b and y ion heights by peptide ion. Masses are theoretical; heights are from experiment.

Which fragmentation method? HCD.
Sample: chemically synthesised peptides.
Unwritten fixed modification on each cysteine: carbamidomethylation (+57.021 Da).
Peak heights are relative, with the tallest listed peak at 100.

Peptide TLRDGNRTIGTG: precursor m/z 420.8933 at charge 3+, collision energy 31
177.09 16 y2
215.14 5 b2
234.11 1 y3
371.24 4 b3
407.22 34 b7²⁺
457.74 52 b8²⁺
486.27 11 b4
514.29 25 b9²⁺
523.77 8 y10²⁺
542.80 100 b10²⁺
543.29 58 b5
580.31 11 y11²⁺
593.32 11 b11²⁺
657.33 4 b6
718.38 1 y7

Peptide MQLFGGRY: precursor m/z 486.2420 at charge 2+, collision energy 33
182.08 3 y1
260.11 54 b2
300.15 3 y5²⁺
373.19 9 b3
395.20 4 y3
452.23 32 y4
599.29 66 y5
712.38 100 y6
840.44 14 y7

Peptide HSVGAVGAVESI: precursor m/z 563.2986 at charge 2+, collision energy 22
132.10 28 y1
219.13 100 y2
225.10 2 b2
304.66 2 b7²⁺
324.17 2 b3
340.18 22 b8²⁺
348.18 33 y3
389.71 73 b9²⁺
447.24 11 y4
452.23 11 b5
454.24 67 b10²⁺
497.75 42 b11²⁺
518.28 1 y5
551.29 26 b6
575.30 7 y6
608.32 9 b7
674.37 5 y7
679.35 63 b8
778.42 72 b9
907.46 86 b10
994.50 16 b11

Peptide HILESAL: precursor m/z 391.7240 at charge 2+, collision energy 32
132.10 92 y1
203.14 11 y2
251.15 100 b2
364.23 36 b3
493.28 38 b4
580.31 39 b5
651.35 35 b6

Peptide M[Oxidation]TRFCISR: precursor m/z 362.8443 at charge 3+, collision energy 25
175.12 11 y1
188.12 4 y3²⁺
203.10 2 b3²⁺
262.15 100 y2
268.14 7 y4²⁺
341.67 7 y5²⁺
375.24 65 y3
419.72 71 y6²⁺
470.25 64 y7²⁺
535.27 16 y4
552.26 2 b4
682.33 11 y5
712.29 2 b5

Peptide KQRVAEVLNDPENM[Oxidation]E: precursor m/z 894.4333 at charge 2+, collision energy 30
295.10 17 y2
409.14 21 y3
413.26 4 b3
512.33 4 b4
519.81 1 b9²⁺
538.18 1 y4
577.32 11 b10²⁺
583.37 7 b5
625.85 2 b11²⁺
635.23 81 y5
690.37 7 b12²⁺
712.41 17 b6
747.39 14 b13²⁺
750.26 8 y6
811.48 23 b7
820.91 12 b14²⁺
830.39 3 y14²⁺
864.30 3 y7
924.56 20 b8
977.39 4 y8
1038.61 20 b9
1076.46 1 y9
1153.63 100 b10
1379.73 8 b12
1493.77 2 b13

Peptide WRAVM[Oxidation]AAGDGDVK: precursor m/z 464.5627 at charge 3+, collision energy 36
147.11 47 y1
207.62 2 b3²⁺
246.18 90 y2
257.15 9 b4²⁺
330.67 22 b5²⁺
343.19 14 b2
361.21 7 y3
366.19 2 b6²⁺
414.22 23 b3
418.23 35 y4
513.29 100 b4
533.26 12 y5
590.28 75 y6
660.33 38 b5
661.32 39 y7
731.37 25 b6
732.35 34 y8

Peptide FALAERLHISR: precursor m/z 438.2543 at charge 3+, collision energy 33
175.12 13 y1
219.11 18 b2
262.15 4 y2
375.24 6 y3
391.24 10 y6²⁺
455.76 9 y7²⁺
491.28 53 y8²⁺
512.29 6 y4
547.83 100 y9²⁺
583.34 72 y10²⁺
625.38 5 y5

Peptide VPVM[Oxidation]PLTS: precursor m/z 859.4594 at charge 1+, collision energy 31
197.13 31 b2
207.10 7 y2
296.20 26 b3
417.23 66 y4
443.23 100 b4
540.29 10 b5
564.27 22 y5
653.37 23 b6
754.42 9 b7
760.39 16 y7

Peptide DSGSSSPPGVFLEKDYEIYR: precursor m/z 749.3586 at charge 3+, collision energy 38
175.12 87 y1
203.07 55 b2
260.09 15 b3
338.18 19 y2
347.12 16 b4
451.27 32 y3
493.75 8 y7²⁺
580.31 12 y4
614.81 7 y9²⁺
688.35 22 y10²⁺
737.88 6 y11²⁺
743.37 87 y5
766.39 10 y12²⁺
814.92 66 y13²⁺
858.40 52 y6
863.45 100 y14²⁺
986.49 44 y7
1115.54 48 y8
1228.62 34 y9
1375.69 28 y10

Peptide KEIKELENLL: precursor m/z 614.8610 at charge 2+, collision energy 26
132.10 8 y1
245.19 22 y2
258.14 5 b2
359.23 7 y3
435.75 7 b7²⁺
488.27 4 y4
492.77 40 b8²⁺
499.32 11 b4
549.31 100 b9²⁺
601.36 2 y5
628.37 8 b5
730.40 2 y6
741.45 13 b6
858.49 12 y7
870.49 32 b7
971.58 18 y8
984.54 42 b8
1097.62 14 b9
1100.62 21 y9

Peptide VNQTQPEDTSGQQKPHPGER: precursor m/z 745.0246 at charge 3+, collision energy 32
175.12 2 y1
214.12 9 b2
342.18 8 b3
361.18 1 y3
443.22 4 b4
458.24 15 y4
567.29 2 y10²⁺
571.28 4 b5
595.29 2 y5
610.81 2 y11²⁺
661.33 8 y12²⁺
692.35 21 y6
718.85 6 y13²⁺
783.37 3 y14²⁺
820.44 4 y7
831.90 100 y15²⁺
888.42 5 b16²⁺
895.92 7 y16²⁺
946.45 20 y17²⁺
948.50 2 y8
1010.48 4 y18²⁺
1067.50 1 y19²⁺
1133.58 2 y10
1220.61 1 y11
1321.66 1 y12
1662.78 2 y15

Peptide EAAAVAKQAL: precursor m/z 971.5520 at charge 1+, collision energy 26
272.12 8 b3
331.20 8 y3
343.16 34 b4
442.23 56 b5
459.29 57 y4
513.27 50 b6
530.33 55 y5
629.40 16 y6
641.36 28 b7
700.44 10 y7
769.42 100 b8
771.47 8 y8
840.46 87 b9
842.51 3 y9